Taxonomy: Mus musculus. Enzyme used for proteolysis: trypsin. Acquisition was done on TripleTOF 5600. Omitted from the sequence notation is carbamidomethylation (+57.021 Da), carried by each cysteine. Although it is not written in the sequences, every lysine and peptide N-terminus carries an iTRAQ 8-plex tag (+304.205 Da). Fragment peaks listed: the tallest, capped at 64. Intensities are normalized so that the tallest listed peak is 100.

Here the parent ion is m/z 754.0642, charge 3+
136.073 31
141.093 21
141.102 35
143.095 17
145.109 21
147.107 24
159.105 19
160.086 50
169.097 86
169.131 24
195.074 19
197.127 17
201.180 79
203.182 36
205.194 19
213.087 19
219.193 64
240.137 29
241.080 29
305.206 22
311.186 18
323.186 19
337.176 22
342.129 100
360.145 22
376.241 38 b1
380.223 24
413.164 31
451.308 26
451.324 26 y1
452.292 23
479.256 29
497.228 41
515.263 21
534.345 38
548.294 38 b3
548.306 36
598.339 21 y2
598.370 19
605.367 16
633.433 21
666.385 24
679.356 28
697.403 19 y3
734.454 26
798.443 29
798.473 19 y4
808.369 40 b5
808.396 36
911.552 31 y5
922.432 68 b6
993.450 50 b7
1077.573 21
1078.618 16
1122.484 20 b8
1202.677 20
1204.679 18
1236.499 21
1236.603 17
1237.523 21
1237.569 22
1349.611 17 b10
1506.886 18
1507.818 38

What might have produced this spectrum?
AGDMENAENILTVM[+15.9949]K
Conf.: 99%
Also possible: none

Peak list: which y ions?
y1, y2, y3, y4 and y5.

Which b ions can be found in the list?
b1, b3, b5, b6, b7, b8 and b10.